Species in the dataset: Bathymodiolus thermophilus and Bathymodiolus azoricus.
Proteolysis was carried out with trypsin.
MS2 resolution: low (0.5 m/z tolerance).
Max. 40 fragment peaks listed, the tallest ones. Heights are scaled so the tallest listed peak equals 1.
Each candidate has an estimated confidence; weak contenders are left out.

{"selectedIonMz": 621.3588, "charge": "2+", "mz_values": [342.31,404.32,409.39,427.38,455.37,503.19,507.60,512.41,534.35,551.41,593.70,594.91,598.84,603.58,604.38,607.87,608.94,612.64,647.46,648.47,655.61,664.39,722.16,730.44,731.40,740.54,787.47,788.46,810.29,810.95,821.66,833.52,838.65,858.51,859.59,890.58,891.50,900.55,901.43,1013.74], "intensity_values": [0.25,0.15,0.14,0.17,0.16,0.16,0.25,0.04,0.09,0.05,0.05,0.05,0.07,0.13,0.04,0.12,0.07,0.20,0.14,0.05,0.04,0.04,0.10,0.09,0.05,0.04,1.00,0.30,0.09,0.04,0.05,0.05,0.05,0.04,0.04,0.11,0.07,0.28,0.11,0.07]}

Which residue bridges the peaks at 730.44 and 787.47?
The step is 57.03; glycine (G) has residue mass 57.02 and matches it.

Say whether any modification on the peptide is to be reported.
No, none.

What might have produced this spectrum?
- LDLIGNLVDAAK | 99%

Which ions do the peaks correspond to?
y4 at 404.32, y5 at 503.19, y7 at 730.44, y8 at 787.47, y9 at 900.55, y10 at 1013.74, y10(2+) at 507.60, b3 at 342.31, b4 at 455.37, b5 at 512.41, b8 at 838.65, b8-NH3 at 821.66, a4 at 427.38, prec-H2O(2+) at 612.64, y7 M+1 at 731.40, y8 M+1 at 788.46, y9 M+1 at 901.43

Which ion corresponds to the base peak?
m/z 787.47 is due to y8, that is, the last 8 residues (GNLVDAAK), charge 1+.

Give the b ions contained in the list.
b3, b4, b5 and b8.

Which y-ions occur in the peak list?
y4, y5, y7, y8, y9 and y10.

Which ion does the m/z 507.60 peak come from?
The peak at m/z 507.60 is assigned to y10(2+), which represents the last 10 residues (LIGNLVDAAK), charge 2+.